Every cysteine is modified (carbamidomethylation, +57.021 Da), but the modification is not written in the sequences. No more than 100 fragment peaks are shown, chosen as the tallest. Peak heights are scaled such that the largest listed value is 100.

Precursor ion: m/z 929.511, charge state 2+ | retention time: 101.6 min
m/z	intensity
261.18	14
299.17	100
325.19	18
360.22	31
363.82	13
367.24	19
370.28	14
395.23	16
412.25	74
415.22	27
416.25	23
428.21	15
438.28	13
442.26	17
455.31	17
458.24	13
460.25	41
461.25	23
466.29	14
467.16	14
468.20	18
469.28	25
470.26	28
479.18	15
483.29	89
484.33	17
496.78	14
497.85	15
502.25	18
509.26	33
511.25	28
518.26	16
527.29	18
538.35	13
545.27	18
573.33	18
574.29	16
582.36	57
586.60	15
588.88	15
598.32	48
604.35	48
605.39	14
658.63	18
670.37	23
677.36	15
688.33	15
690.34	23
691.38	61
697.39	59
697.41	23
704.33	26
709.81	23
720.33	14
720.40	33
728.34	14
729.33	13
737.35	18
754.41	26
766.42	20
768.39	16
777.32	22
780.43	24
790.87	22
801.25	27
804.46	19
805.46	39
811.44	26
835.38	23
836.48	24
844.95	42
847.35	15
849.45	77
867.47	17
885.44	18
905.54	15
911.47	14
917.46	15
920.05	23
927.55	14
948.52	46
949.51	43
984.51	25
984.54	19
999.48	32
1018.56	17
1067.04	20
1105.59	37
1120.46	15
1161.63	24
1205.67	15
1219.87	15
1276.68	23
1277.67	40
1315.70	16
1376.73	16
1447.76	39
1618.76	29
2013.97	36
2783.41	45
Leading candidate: GIQLAVDNVVEFLQANK [high, 99%]
PTMs: none | Explained intensity: 27% | Bond coverage: 11 of 16
Assigned peaks:
460.25	y4
573.33	y5
720.40	y6
849.45	y7
948.52	y8
1161.63	y10
780.43	y14++
299.17	b3
412.25	b4
483.29	b5
582.36	b6
697.39	b7
811.44	b8
395.23	b4-NH3
518.26	EFLQ internal

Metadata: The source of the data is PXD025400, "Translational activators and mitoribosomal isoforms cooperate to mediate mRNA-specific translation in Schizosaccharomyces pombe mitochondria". Source organism: Schizosaccharomyces pombe 927. Cleavage enzyme: trypsin. MS instrument: timsTOF Pro.